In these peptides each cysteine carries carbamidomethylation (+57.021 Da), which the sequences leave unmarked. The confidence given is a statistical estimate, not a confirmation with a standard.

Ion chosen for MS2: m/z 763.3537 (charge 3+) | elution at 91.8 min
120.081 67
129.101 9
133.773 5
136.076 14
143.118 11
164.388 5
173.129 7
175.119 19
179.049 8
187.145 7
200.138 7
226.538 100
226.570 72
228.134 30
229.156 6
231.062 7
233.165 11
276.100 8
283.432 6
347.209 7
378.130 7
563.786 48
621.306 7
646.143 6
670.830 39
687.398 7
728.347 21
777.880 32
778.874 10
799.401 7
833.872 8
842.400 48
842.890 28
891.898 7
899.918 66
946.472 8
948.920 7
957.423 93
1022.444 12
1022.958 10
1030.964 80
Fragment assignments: 120.081: Imm-F | 136.076: Imm-Y | 175.119: y1 | 200.138: a3 | 228.134: b3 | 231.062: DD internal | 378.130: FDD internal | 563.786: y8++ | 621.306: y9++ | 670.830: y10++ | 687.398: y5 | 728.347: y11++ | 777.880: y12++ | 799.401: y6-NH3 | 842.400: y13++ | 899.918: y14++ | 946.472: y7-NH3 | 948.920: y15-NH3++ | 957.423: y15++ | 1022.444: y16-NH3++ | 1030.964: y16++
Leading candidate: GGIFDDEVDVDYFENEIRR, probability 99%
Molecular formula: C100H146N26O36
Monoisotopic mass: 2287.0393 Da
Precursor mass error: -0.0 ppm
Intensity explained: 65%
Protein match: FprA family A-type flavoprotein (CBS1_09745, A0ABX5QU41)
Protein positions: 175-193
Precursor neutral mass: 2287.039 Da
Cleavage: one end was not made by the enzyme
Order taken from the database: G1-I3, Y12-E14, N15-R18

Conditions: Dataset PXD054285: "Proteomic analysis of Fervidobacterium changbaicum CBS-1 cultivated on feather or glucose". The sample was sourced from Fervidobacterium changbaicum. Experimental condition: strain: CBS-1; genome: CP026721. Protein digestion was performed with trypsin. The data come from Orbitrap Exploris 480.